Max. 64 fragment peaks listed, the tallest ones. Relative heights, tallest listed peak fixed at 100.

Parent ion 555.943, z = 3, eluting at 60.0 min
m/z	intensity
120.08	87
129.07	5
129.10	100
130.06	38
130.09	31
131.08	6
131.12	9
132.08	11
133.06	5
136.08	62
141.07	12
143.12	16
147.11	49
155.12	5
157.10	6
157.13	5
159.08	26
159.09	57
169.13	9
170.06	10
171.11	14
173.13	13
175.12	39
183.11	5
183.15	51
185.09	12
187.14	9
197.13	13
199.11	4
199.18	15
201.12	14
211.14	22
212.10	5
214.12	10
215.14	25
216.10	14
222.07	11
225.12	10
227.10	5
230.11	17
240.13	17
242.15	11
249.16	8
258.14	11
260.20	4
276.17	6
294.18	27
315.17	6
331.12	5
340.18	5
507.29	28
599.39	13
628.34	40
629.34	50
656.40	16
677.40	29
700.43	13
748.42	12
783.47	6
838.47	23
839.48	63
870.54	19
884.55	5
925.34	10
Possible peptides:
  EKSQDWGSAGLGGVFK (highly likely)
Molecular formula: C74H112N20O24 | Calculated monoisotopic mass: 1664.8158 Da | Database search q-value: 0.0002 | From protein: 3'-5' RNA helicase YTHDC2 (Ythdc2, B2RR83) | Order not fixed by the main ion series: E1-K2, S3-S8, G10-L11
Peak assignments: [(129.10, "y1-H2O"), (120.08, "F immonium"), (159.09, "W immonium"), (147.11, "y1"), (130.09, "y1-NH3"), (677.40, "y7"), (507.29, "y5"), (294.18, "y2"), (240.13, "b2-H2O"), (216.10, "internal-GSA"), (197.13, "y3^2"), (748.42, "y8"), (242.15, "internal-AGL"), (258.14, "b2"), (214.12, "internal-GGV"), (276.17, "y2-H2O"), (331.12, "internal-SQD")]

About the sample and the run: The biological source of the sample is Mus musculus. Experimental condition: material: male germ cells; fraction: fraction 3. Proteolysis: trypsin. MS2 spectra: HCD, acquired on Q Exactive HF.